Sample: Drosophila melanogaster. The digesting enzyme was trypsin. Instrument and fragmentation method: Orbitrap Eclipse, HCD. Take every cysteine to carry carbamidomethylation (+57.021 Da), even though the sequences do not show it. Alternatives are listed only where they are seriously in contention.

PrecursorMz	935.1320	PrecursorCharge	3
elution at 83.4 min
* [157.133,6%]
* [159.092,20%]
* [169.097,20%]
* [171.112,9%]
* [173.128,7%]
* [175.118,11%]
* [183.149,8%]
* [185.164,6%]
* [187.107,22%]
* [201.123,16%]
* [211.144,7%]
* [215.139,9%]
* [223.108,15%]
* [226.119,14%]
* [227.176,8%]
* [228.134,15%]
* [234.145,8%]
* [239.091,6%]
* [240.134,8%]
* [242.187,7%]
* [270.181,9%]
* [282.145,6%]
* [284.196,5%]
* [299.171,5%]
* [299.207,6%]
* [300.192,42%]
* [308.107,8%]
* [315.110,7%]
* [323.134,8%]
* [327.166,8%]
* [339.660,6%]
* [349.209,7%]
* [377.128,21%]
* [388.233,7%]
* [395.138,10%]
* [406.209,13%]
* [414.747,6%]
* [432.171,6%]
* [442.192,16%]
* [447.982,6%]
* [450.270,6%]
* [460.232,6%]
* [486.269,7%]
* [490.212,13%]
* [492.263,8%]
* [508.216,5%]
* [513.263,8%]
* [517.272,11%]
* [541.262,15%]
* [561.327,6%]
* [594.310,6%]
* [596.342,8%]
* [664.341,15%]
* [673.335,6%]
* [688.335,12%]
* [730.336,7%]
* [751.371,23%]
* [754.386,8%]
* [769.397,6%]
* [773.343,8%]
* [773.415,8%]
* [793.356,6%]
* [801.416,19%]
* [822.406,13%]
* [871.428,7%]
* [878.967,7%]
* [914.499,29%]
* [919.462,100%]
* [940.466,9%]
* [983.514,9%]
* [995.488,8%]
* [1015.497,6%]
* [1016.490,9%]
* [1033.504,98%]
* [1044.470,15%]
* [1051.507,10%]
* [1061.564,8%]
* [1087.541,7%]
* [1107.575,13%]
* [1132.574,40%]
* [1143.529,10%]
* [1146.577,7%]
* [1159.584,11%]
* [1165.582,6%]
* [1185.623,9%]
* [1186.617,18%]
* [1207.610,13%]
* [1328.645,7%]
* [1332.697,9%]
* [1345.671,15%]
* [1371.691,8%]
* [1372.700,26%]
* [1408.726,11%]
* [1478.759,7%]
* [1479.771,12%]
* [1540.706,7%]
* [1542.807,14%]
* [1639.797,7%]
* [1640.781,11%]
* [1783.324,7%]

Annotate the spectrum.
y1: 175.118
y3: 388.233
y4: 517.272
y5: 664.341
y6: 751.371
y7: 822.406
y8: 919.462
y8++: 460.232
y9: 1033.504
y10: 1132.574
y12: 1332.697
y13: 1479.771
y14: 1639.797
b9: 1051.507
y9-H2O: 1015.497
y9-NH3: 1016.490
b7-H2O: 773.343
b10-H2O: 1146.577
b13-H2O: 1540.706
a2: 223.108
int. SLV: 300.192
int. PQT: 327.166
int. CFS-H2O: 377.128
int. CFS: 395.138
int. PQTD: 442.192
int. PQTDV: 541.262

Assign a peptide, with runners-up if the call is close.
SYPQTDVFLICFSLVNPASFENVR 0.99